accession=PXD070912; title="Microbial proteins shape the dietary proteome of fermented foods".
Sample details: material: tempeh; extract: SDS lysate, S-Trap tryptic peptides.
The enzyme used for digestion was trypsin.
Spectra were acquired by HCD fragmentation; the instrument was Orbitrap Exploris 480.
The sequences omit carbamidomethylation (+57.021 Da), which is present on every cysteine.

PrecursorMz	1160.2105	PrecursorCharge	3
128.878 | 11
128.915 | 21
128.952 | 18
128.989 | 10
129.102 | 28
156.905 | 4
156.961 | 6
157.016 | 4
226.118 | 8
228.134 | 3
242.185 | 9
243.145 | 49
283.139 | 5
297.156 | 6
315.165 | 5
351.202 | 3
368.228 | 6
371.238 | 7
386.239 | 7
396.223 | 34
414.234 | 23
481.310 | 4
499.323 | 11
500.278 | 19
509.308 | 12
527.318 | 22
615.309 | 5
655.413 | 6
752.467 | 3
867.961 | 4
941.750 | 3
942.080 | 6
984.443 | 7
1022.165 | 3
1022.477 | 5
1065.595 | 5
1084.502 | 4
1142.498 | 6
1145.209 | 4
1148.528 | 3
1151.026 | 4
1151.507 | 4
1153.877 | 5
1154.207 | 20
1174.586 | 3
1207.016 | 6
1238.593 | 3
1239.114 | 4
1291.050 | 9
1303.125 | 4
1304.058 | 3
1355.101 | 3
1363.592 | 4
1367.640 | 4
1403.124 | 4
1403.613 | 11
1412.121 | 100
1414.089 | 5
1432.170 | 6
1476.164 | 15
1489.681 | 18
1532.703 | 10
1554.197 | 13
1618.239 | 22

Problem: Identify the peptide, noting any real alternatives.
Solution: GGLSVIKPPTDEQQQRPQEEEEEEEDEKPQ - 0.99

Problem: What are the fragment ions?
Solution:
y2-H2O: 226.12
b3: 228.13
b4-H2O: 297.16
b4: 315.17
b8-NH3++: 368.23
a5: 386.24
b5-H2O: 396.22
b5: 414.23
a6: 499.32
b6-H2O: 509.31
b6: 527.32
b7: 655.41
b8: 752.47
b16++: 867.96
b11: 1065.60
y27+++: 1084.50
precursor-H2O+++: 1154.21
b22++: 1238.59
b23++: 1303.13
b24++: 1367.64
y23-H2O++: 1403.61
b25++: 1432.17
b26++: 1489.68
b27++: 1554.20
b28++: 1618.24